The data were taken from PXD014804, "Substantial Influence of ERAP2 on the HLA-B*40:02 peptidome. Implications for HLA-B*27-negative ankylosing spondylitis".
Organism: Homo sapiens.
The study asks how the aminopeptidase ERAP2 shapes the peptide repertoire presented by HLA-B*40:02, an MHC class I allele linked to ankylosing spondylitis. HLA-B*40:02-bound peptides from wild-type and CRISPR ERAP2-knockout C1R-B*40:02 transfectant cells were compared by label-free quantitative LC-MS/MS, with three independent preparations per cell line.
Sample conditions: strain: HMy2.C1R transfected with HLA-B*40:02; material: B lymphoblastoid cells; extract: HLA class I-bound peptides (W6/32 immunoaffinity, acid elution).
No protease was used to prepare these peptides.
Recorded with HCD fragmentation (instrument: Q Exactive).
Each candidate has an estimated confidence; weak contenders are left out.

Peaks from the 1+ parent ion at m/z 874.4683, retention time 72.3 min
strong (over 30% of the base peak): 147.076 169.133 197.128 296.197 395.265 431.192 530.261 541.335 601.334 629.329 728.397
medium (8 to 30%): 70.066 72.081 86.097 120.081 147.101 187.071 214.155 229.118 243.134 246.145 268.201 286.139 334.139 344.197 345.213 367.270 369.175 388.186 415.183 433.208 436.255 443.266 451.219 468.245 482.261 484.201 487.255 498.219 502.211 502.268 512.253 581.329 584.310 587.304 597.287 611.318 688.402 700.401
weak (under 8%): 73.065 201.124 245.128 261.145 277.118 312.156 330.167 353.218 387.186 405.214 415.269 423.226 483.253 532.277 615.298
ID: GEFPVVVQ, confident
Chemical formula: C41H63N9O12
Calculated mass: 873.4596 Da
Bond coverage: 6 of 7
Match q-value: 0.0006
Protein: Docking protein 3 (DOK3, Q7L591)
Position in protein: 215-222
Taxon: Homo sapiens
Annotated peaks: 70.07 [immonium P], 72.08 [immonium V], 120.08 [immonium F], 147.08 [y1], 187.07 [b2], 246.15 [y2], 296.20 [internal-PVV], 334.14 [b3], 344.20 [internal-FPV], 345.21 [y3], 395.27 [internal-PVVV], 431.19 [b4], 443.27 [internal-FPVV], 502.27 [a5], 512.25 [b5-H2O], 530.26 [b5], 541.34 [y5], 601.33 [a6], 611.32 [b6-H2O], 629.33 [b6], 688.40 [y6], 700.40 [a7], 728.40 [b7]